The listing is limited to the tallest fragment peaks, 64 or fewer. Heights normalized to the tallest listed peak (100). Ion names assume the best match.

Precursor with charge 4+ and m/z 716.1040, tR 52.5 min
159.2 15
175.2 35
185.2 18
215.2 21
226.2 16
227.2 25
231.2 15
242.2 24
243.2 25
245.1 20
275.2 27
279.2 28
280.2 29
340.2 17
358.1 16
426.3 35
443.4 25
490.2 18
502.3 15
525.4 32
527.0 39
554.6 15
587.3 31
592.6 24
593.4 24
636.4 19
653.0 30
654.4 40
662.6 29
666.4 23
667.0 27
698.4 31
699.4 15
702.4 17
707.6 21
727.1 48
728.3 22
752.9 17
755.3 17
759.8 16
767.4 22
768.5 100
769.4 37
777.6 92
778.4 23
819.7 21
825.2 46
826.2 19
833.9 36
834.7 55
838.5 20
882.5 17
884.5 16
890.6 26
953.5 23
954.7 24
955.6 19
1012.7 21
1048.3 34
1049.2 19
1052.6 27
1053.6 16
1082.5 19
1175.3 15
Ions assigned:
275.2  y2 +KK
426.3  y3 +C(triox)
525.4  y4 +V
654.4  y5 +E
767.4  y6 +I
838.5  y7 +A
953.5  y8 +D
1082.5  y9 +E
226.2  b2 +KP
662.6  b12^2+
727.1  b13^2+ +E
777.6  b14^2+ +T
833.9  b15^2+ +L
890.6  b16^2+ +L
1012.7  b18^2+ +ED
1048.3  b19^2+ +A
636.4  y5-H2O
768.5  b14-H2O^2+
825.2  b15-H2O^2+
Proposed peptides:
1) KPFPINHGETSDETLLEDAIEVC(triox)KK (likely, 80%)
Measured neutral mass: 2860.387 Da

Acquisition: The sample is from Homo sapiens. Enzyme: trypsin. The instrument was Orbitrap Fusion Lumos, and the fragmentation method was HCD. MS2 resolution: low (0.5 m/z tolerance).